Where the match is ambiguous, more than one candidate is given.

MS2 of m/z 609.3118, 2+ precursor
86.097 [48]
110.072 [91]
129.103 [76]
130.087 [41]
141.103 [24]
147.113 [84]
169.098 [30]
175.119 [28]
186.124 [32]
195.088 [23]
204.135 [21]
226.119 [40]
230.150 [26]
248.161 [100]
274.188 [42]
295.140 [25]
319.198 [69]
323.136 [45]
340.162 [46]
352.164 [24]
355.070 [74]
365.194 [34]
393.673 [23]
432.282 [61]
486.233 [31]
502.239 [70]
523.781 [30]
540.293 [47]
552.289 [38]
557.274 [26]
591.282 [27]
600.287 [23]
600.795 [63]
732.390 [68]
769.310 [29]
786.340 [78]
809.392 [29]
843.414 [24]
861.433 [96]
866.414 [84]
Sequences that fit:
- NGK[+57.0215]EANDIATK (moderate, 75%)
Measured neutral mass: 1216.609 Da
Identified fragments: 248.16 y2 | 861.43 y8 | 147.11 y1 | 786.34 b7 | 129.10 y1-18 | 319.20 y3 | 732.39 y7 | 600.80 parent-17^2+ | 432.28 y4 | 86.10 immonium L/I | 340.16 b3-17 | 130.09 y1-17 | 552.29 y10^2+ | 486.23 b4 | 523.78 y9^2+ | 769.31 b7-17 | 557.27 b5 | 230.15 y2-18 | 393.67 b7^2+

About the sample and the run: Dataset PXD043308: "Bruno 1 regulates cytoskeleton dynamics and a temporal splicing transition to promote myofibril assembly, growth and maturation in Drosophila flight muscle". The material is from Drosophila melanogaster. The sample: material: flight muscle. Digested with trypsin. Setup: Q Exactive HF, HCD.